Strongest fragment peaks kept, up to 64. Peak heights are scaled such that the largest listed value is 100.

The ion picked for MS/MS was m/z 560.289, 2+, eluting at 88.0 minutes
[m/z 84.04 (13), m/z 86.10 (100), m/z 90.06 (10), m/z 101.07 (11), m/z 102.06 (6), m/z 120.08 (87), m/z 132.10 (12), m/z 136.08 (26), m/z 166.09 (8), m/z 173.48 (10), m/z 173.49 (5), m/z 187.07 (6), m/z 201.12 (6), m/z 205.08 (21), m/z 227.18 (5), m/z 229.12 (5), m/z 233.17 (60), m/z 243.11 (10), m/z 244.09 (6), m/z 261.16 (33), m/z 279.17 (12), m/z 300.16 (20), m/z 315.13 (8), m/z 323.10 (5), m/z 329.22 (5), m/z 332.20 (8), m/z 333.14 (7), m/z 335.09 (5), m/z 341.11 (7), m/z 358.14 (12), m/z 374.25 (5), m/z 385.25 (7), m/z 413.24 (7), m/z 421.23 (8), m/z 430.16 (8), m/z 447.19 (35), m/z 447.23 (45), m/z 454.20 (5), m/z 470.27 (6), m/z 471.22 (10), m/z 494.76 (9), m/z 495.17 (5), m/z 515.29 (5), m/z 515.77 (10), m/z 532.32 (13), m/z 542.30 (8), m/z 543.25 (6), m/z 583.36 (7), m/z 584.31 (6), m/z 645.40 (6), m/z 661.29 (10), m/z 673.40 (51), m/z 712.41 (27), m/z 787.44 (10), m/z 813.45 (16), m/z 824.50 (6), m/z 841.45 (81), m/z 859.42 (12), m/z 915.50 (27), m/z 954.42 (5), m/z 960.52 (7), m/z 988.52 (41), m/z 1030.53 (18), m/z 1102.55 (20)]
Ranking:
- FIADILNQDA - very strong, 99%
Modifications: none
Intensity explained: 63%
Species: Homo sapiens
Observed mass: 1118.563 Da
Annotation: 90.06 = y1 +A | 205.08 = y2 +D | 333.14 = y3 +Q | 447.19 = y4 +N | 859.42 = y8 | 261.16 = b2 +FI | 332.20 = b3 +A | 447.23 = b4 +D | 673.40 = b6 +IL | 787.44 = b7 +N | 915.50 = b8 +Q | 1030.53 = b9 +D | 187.07 = y2-H2O | 315.13 = y3-H2O | 430.16 = y4-NH3 | 543.25 = y5-NH3 | 542.30 = b5-H2O | 233.17 = a2 | 645.40 = a6 | 201.12 = int(DI-CO) | 227.18 = int(IL) | 229.12 = int(DI) | 243.11 = int(NQ) | 244.09 = int(QD) | 300.16 = int(IAD) | 358.14 = int(NQD) | 413.24 = int(IADI) | 471.22 = int(LNQD) | 84.04 = imm Q-NH3 | 86.10 = imm L/I | 101.07 = imm Q | 120.08 = imm F

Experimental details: Derived from Homo sapiens. Sample details: run type: fraction series; strain: SK-N-MC expressing HLA-A*02:01; material: cells; health: Ewing sarcoma; treatment: untreated; extract: HLA class I peptides (bb7.2 immunoprecipitation); fraction: 4. Enzyme field: none; sample not digested. Acquisition instrument: Orbitrap Fusion.